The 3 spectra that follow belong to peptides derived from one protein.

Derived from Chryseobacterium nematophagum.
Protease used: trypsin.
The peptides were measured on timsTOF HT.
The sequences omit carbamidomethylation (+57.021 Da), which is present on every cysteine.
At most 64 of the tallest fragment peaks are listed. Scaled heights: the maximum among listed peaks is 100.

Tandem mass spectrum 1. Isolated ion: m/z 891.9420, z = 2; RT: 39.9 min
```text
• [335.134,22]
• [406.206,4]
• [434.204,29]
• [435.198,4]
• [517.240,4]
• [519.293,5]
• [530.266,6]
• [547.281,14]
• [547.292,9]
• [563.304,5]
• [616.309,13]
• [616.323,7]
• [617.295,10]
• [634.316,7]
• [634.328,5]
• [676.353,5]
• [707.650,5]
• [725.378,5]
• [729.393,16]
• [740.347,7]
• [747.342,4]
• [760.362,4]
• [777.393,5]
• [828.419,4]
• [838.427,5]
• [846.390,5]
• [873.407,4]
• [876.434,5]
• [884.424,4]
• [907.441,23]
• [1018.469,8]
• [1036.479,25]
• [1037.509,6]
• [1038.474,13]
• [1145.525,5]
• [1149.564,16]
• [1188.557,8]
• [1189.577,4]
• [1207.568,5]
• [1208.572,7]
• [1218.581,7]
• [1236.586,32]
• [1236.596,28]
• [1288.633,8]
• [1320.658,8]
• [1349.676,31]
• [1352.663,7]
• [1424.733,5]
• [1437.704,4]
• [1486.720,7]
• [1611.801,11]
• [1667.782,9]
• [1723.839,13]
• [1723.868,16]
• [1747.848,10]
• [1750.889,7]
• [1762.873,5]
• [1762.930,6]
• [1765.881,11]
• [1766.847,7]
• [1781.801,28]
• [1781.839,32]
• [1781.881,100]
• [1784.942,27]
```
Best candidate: GNYVISIETENETVSK [99%]
Ion assignments:
335.134 → b3
406.206 → a4
434.204 → b4
519.293 → a5
530.266 → b5-NH3
547.292 → b5
563.304 → y5
616.309 → b6-H2O
617.295 → b6-NH3
634.316 → b6
729.393 → b7-H2O
876.434 → b8
907.441 → y8
1018.469 → y9-H2O
1036.479 → y9
1149.564 → y10
1218.581 → y11-H2O
1236.596 → y11
1349.676 → y12
1611.801 → y14

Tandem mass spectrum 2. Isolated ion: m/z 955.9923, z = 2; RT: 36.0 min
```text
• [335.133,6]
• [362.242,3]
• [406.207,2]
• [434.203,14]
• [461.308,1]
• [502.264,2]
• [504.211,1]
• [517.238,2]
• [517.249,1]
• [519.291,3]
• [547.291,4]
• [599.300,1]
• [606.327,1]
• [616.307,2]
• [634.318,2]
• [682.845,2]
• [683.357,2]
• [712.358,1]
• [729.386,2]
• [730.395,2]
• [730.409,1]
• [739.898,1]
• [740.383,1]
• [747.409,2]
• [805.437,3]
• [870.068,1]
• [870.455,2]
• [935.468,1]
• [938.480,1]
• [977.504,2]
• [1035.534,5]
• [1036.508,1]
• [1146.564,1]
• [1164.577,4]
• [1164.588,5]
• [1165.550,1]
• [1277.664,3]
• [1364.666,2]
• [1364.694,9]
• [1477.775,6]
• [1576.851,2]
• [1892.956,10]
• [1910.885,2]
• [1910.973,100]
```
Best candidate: GNYVISIETENETVSKK [99%]
Ion assignments:
335.133 → b3
362.242 → y3
406.207 → a4
434.203 → b4
461.308 → y4
519.291 → a5
547.291 → b5
606.327 → a6
616.307 → b6-H2O
634.318 → b6
682.845 → y12++
729.386 → b7-H2O
730.395 → y13-H2O++
747.409 → b7
805.437 → y7
870.455 → y15++
977.504 → b9
1035.534 → y9
1146.564 → y10-H2O
1164.577 → y10
1277.664 → y11
1364.694 → y12
1477.775 → y13
1576.851 → y14
1910.973 → p

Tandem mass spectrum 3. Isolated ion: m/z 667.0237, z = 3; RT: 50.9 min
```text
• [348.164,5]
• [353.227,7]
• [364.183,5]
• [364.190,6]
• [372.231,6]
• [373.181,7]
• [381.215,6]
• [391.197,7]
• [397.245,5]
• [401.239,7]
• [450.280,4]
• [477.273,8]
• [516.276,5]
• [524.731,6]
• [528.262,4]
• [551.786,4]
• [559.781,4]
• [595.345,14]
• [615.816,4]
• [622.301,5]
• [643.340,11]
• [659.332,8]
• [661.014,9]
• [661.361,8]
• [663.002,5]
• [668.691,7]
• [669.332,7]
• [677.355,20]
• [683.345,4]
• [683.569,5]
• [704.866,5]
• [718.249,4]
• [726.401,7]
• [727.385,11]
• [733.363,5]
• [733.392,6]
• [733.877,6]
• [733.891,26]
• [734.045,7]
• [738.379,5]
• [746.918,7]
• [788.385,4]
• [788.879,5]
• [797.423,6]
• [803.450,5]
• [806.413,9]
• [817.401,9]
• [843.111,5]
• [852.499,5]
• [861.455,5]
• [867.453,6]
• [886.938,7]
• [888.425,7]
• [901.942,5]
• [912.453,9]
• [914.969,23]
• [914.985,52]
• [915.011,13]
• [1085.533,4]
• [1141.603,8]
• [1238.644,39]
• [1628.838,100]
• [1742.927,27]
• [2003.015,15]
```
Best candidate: AVSIYLNPTKDAMTIFSK [99%]
Ion assignments:
364.190 → y3-NH3
381.215 → y3
391.197 → int YLN
477.273 → y4-NH3
516.276 → b5-H2O
595.345 → y5
661.014 → p-H2O+++
661.361 → p-NH3+++
733.392 → y13++
797.423 → y7
806.413 → y14-NH3++
912.453 → y8
914.985 → y16++
1141.603 → y10
1238.644 → y11
1628.838 → y14

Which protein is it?
T9SS C-terminal target domain-containing protein (D1632_13610, A0A3M7L9H3).

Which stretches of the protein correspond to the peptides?
AVSIYLNPTKDAMTIFSK (205-222), GNYVISIETENETVSK (259-274), GNYVISIETENETVSKK (259-275).

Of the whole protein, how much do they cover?
35/278 residues (13%).